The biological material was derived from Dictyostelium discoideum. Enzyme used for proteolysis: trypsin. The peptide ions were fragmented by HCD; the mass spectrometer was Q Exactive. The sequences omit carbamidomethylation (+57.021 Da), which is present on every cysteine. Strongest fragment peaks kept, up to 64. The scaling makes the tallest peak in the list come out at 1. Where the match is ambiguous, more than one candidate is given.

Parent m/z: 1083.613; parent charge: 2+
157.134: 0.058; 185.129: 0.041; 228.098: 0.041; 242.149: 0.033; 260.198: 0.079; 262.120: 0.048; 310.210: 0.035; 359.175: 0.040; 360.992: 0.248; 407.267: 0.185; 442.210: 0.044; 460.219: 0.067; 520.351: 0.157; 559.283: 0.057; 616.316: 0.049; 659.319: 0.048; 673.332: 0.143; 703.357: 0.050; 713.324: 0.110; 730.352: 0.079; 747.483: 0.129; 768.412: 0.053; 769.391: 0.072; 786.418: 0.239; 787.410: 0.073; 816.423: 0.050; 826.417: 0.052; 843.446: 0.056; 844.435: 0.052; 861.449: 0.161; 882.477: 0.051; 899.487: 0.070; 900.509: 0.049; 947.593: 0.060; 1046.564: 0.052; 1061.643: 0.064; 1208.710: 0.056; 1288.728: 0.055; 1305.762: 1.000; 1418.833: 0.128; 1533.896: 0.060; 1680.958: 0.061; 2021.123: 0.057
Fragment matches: 157.134 a2 | 185.129 b2 | 242.149 b3 | 260.198 y2 | 262.120 int FN | 359.175 int PFN | 407.267 y3 | 460.219 int PFNT | 520.351 y4 | 616.316 b7-H2O | 673.332 int PFNTVN | 730.352 b8-H2O | 747.483 y6 | 843.446 b9-H2O | 861.449 b9 | 947.593 y8 | 1061.643 y9 | 1208.710 y10 | 1288.728 y11-NH3 | 1305.762 y11
Leading candidate: ALGTSGFNLPFNTVNLLFLK
How sure: almost certain
Modifications: none; Monoisotopic mass: 2165.1885 Da; Explained intensity: 59%; Bond coverage: 10 of 19; Protein: Penta-EF hand domain-containing protein 1 (pefA, Q95YL5); Protein positions: 126-145; Protein's organism: Dictyostelium discoideum; Measured neutral mass: 2165.211 Da